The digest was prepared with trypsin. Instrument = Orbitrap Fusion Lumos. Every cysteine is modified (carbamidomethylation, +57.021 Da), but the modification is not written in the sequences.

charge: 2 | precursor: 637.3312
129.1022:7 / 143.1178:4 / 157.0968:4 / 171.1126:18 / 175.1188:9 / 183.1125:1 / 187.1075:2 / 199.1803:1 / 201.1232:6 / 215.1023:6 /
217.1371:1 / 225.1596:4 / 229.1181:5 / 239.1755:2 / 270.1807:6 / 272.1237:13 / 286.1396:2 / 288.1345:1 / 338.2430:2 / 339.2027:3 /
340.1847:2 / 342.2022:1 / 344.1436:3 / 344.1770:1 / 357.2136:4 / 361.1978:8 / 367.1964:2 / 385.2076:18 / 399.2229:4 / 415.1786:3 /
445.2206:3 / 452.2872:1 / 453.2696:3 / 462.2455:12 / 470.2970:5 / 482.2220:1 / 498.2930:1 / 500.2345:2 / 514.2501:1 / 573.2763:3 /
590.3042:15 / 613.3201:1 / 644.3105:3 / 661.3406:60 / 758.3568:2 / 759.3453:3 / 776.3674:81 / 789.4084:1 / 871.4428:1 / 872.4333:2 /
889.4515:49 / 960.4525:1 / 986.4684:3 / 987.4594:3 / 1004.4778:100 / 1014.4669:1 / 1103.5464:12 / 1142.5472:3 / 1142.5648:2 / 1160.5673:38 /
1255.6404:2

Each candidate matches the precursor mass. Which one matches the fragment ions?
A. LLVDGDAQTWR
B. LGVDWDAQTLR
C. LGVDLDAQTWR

Option C, LGVDLDAQTWR. Matched b and y ions: 9 for A, 9 for B and 15 for C.

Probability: 99%
Fragment annotation: 129.1022 (int(GV-CO)), 143.1178 (a2), 157.0968 (int(GV)), 171.1126 (b2), 175.1188 (y1), 187.1075 (int(VD-CO)), 201.1232 (int(DL-CO)), 215.1023 (int(VD)), 229.1181 (int(DL)), 270.1807 (b3), 272.1237 (int(GVD)), 288.1345 (int(TW)), 344.1436 (int(DLD)), 357.2136 (a4), 361.1978 (y2), 367.1964 (b4-H2O), 385.2076 (b4), 415.1786 (int(DLDA)), 445.2206 (y3-NH3), 462.2455 (y3), 470.2970 (a5), 498.2930 (b5), 573.2763 (y4-NH3), 590.3042 (y4), 613.3201 (b6), 644.3105 (y5-NH3), 661.3406 (y5), 758.3568 (y6-H2O), 759.3453 (y6-NH3), 776.3674 (y6), 871.4428 (y7-H2O), 872.4333 (y7-NH3), 889.4515 (y7), 986.4684 (y8-H2O), 987.4594 (y8-NH3), 1004.4778 (y8), 1103.5464 (y9), 1142.5648 (y10-H2O), 1160.5673 (y10)